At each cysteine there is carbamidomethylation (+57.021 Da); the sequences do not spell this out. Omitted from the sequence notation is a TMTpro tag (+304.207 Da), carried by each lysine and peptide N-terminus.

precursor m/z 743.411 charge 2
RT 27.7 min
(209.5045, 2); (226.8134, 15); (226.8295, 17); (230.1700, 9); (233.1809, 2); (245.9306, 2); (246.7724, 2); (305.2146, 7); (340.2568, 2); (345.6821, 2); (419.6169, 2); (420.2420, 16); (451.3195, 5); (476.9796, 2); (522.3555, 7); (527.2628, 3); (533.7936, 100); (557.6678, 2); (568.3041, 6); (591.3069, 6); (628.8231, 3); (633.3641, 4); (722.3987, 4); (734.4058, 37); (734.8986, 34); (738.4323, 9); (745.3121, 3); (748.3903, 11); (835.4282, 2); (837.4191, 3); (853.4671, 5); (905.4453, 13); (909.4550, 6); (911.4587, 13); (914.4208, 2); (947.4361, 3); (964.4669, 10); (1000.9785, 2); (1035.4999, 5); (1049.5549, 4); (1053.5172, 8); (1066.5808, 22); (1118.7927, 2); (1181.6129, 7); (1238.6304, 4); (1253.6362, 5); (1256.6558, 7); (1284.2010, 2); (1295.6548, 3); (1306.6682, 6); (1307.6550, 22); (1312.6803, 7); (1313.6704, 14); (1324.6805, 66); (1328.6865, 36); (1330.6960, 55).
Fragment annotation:
533.7936,y7++
734.4058,precursor-H2O++
734.8986,precursor-NH3++
1066.5808,y7
420.2420,b1
748.3903,b4
964.4669,b6
738.4323,y4
522.3555,y2
305.2146,intact tag
1035.4999,b7
451.3195,y1
633.3641,b3
1049.5549,y7-NH3
947.4361,b6-NH3
835.4282,b5
Possible identities:
* N[Deamidated]GRDSEAK	0.99
Monoisotopic mass: 1484.8080 Da; Intensity explained: 43%; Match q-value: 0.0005; Precursor neutral mass: 1484.807 Da; Order not fixed by the main ion series: G2-R3

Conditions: Digestion was done with trypsin. Mass spectrometer used: Orbitrap Fusion Lumos.